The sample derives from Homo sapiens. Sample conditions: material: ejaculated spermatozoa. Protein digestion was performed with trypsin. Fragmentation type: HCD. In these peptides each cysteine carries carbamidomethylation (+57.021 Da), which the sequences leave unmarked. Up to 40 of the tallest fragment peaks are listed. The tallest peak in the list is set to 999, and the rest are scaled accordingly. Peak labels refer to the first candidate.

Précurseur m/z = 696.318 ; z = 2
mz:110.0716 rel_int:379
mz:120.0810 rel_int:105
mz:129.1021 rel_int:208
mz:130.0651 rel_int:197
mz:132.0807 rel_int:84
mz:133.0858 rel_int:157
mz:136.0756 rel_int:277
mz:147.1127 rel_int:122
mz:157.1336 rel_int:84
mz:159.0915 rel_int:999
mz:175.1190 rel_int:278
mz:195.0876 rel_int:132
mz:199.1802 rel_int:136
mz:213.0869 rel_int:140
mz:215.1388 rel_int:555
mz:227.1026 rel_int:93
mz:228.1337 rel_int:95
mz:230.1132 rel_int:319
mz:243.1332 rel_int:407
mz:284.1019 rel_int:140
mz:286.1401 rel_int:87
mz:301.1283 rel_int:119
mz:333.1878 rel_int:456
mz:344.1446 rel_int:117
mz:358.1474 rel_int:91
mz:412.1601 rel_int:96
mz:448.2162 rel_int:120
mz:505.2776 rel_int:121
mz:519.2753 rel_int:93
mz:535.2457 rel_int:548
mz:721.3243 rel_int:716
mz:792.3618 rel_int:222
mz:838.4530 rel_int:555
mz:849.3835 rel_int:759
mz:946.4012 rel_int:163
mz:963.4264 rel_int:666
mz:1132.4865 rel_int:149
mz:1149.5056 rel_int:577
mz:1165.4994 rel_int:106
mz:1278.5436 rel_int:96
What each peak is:
175.1190  y1
333.1878  y3
448.2162  y4
535.2457  y5
721.3243  y6
792.3618  y7
849.3835  y8
963.4264  y9
1149.5056  y10
1278.5436  y11
243.1332  b2
946.4012  y9-NH3
1132.4865  y10-NH3
215.1388  a2
301.1283  int(WN)
358.1474  int(WNG)
159.0915  Imm-W
Best match: IEWNGAWSDSAR, 99%
Formula: C61H86N18O20
Monoisotopic mass: 1390.6266 Da
Share of listed intensity explained: 64%
Species: Homo sapiens
Observed mass: 1390.621 Da
Residues the ladder does not order: S10-A11